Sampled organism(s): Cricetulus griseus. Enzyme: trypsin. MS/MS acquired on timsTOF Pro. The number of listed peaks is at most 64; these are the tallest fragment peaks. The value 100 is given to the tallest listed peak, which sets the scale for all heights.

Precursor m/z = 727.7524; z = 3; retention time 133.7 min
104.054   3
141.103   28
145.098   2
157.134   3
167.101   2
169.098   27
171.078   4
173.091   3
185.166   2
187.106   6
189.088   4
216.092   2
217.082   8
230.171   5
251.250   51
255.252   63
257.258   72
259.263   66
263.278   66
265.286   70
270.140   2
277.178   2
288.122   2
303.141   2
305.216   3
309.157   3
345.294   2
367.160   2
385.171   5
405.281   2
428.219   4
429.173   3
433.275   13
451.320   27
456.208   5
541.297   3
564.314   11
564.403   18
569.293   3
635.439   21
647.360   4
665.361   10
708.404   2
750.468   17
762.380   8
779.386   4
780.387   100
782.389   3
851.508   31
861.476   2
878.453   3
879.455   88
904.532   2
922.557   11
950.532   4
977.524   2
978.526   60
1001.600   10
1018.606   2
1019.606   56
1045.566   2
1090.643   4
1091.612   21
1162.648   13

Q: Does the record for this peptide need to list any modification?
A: Yes, the following: a TMTpro tag on the N-terminus and a TMTpro tag on K15.

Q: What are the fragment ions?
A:
* 451.320 = y1
* 564.403 = y2
* 635.439 = y3
* 750.468 = y4
* 851.508 = y5
* 922.557 = y6
* 1019.606 = y7
* 1090.643 = y8
* 433.275 = b1
* 564.314 = b2
* 665.361 = b3
* 780.387 = b4
* 879.455 = b5
* 978.526 = b6
* 1091.612 = b7
* 1162.648 = b8
* 1001.600 = y7-H2O
* 762.380 = b4-H2O
* 405.281 = a1
* 950.532 = a6
* 141.103 = int AP-CO
* 145.098 = int AT-CO
* 169.098 = int AP
* 173.091 = int AT
* 189.088 = int TD-CO
* 217.082 = int TD
* 385.171 = int PATD
* 456.208 = int PATDA
* 569.293 = int PATDAL
* 104.054 = Imm-M
* 305.216 = intact tag

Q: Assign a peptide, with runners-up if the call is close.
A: (tmtpro)-QMTDVVLAPATDALK(tmtpro) (high)

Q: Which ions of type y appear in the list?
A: y1, y2, y3, y4, y5, y6, y7 and y8.